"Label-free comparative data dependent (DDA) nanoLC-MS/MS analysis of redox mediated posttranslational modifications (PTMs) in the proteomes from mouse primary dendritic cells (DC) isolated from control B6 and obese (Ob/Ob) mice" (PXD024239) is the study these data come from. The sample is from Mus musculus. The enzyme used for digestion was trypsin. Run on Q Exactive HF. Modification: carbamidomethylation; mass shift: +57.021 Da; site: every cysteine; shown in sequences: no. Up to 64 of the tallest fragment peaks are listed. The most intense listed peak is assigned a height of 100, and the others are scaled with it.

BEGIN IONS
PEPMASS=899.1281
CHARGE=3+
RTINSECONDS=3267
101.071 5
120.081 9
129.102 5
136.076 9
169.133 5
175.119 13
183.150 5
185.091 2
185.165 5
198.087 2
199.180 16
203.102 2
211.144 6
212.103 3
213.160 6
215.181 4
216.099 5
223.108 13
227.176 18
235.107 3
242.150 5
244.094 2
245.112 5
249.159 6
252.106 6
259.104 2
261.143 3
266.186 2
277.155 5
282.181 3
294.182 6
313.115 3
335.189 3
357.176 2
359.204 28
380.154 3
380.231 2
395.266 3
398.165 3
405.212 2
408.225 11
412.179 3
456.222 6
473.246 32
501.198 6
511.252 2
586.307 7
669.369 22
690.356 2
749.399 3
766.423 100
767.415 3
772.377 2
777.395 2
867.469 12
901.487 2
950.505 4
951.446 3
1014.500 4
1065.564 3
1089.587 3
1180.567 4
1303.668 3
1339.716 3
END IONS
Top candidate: ILVDQSVVNSGNLLNDM(+15.99)TPPVNPSR
P(correct): 90%
Other candidates: none found
PTMs: oxidation on M17 | Share of listed intensity explained: 66% | Cleavages seen: 9 of 24 | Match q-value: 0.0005 | Protein: Calnexin (Canx, P35564) | Residues: 251-275 | Cleavage: one end was not made by the enzyme | Order taken from the database: V3-L13, L14-D16, P20-V21, P23-S24
Fragment assignments:
175.119	y1
359.204	y3
473.246	y4
669.369	y6
335.189	y6^2+
766.423	y7
867.469	y8
1014.500	y9
227.176	b2
1339.716	b13
456.222	y4-17
749.399	y7-17
950.505	y9-64
199.180	a2
185.091	internal-PS
185.165	internal-LV-28
198.087	internal-QS-18
212.103	internal-NP
213.160	internal-LV
216.099	internal-QS
244.094	internal-DQ
259.104	internal-NSG
294.182	internal-PPV
408.225	internal-PPVN
101.071	immonium Q